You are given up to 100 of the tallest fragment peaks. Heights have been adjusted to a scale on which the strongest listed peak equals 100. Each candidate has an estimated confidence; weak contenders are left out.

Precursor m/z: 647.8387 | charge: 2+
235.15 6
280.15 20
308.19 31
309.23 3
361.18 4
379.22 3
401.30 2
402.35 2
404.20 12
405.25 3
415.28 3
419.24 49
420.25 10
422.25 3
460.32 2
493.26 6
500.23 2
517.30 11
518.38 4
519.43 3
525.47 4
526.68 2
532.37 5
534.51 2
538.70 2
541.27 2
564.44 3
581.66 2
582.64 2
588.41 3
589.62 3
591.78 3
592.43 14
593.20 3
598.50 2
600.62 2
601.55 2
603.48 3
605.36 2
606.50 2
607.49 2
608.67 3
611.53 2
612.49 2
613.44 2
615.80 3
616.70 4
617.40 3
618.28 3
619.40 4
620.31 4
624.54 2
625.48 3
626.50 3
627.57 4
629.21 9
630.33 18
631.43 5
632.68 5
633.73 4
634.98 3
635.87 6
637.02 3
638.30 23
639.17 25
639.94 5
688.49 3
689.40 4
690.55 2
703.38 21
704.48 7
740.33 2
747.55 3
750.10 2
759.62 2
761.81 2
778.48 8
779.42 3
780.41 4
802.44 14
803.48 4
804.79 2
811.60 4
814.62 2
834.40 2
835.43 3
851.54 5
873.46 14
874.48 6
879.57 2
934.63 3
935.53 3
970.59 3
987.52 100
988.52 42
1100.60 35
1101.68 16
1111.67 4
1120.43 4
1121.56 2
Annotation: 280.15 -> a2 | 308.19 -> b2 | 361.18 -> y3 | 404.20 -> b3-H2O | 422.25 -> b3 | 460.32 -> y4 | 493.26 -> b4 | 500.23 -> y5-NH3 | 517.30 -> y5 | 518.38 -> y5 M+1 | 592.43 -> b5 | 639.17 -> precursor-H2O++ | 703.38 -> y6 | 704.48 -> y6 M+1 | 778.48 -> b6 | 779.42 -> b6 M+1 | 802.44 -> y7 | 803.48 -> y7 M+1 | 835.43 -> b7 | 873.46 -> y8 | 874.48 -> y8 M+1 | 934.63 -> b8 | 987.52 -> y9 | 988.52 -> y9 M+1 | 1100.60 -> y10 | 1101.68 -> y10 M+1
Potential peptides: {"H[Carbamidomethyl]INAVWGVGER": "70%", "[Carbamidomethyl]-HINAVWGVGER": "20%"}
Protein match: Probable M18 family aminopeptidase 2 (apeB, P9WHT1)

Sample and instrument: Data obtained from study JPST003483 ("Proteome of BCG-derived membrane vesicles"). The sample is from Mycobacterium tuberculosis variant bovis BCG. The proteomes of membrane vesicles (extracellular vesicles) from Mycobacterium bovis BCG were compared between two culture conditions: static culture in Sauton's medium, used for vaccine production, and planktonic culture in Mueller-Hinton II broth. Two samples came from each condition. Sample details: strain: BCG; material: membrane vesicles; extract: SDS-PAGE in-gel tryptic digest. Enzymatic digestion was performed using trypsin. Measurements were performed with LTQ Orbitrap Velos Pro as the instrument. Low-resolution MS/MS; allow 0.5 m/z on fragment masses.